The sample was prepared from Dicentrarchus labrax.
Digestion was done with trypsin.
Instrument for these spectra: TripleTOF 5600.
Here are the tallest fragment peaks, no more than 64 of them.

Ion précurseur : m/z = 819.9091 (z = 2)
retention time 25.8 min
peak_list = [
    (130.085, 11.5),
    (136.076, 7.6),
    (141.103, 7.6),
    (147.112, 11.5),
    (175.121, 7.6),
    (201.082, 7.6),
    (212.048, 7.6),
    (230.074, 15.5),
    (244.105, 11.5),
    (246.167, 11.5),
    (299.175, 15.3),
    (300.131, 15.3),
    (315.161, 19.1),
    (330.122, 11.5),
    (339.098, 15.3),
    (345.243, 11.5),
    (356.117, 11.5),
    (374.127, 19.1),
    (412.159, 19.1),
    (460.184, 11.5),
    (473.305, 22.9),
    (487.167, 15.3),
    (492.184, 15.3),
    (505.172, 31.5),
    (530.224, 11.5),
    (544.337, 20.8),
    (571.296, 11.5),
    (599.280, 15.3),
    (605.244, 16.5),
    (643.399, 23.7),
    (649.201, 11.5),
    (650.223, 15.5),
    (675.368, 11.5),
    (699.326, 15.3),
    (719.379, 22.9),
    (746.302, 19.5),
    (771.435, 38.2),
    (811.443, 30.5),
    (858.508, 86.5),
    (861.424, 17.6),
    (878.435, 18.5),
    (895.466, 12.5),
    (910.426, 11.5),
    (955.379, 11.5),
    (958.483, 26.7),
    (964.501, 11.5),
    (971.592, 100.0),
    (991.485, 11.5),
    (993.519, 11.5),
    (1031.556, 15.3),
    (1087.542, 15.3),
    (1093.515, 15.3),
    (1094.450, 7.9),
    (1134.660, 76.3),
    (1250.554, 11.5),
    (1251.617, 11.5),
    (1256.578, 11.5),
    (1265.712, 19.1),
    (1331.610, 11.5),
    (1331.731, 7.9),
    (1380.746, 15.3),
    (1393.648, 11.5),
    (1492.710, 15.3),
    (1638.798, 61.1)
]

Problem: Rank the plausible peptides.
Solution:
* GSNDMYLSQVAQVVK - 0.99

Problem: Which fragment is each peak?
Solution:
130.085: y1-NH3
136.076: Y immonium
147.112: y1
356.117: b4-H2O
374.127: b4
473.305: y4
487.167: b5-H2O
505.172: b5
544.337: y5
650.223: b6-H2O
858.508: y8
971.592: y9
1134.660: y10
1265.712: y11
1380.746: y12
1393.648: b13
1492.710: b14

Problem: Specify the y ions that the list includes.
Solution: y1, y4, y5, y8, y9, y10, y11 and y12.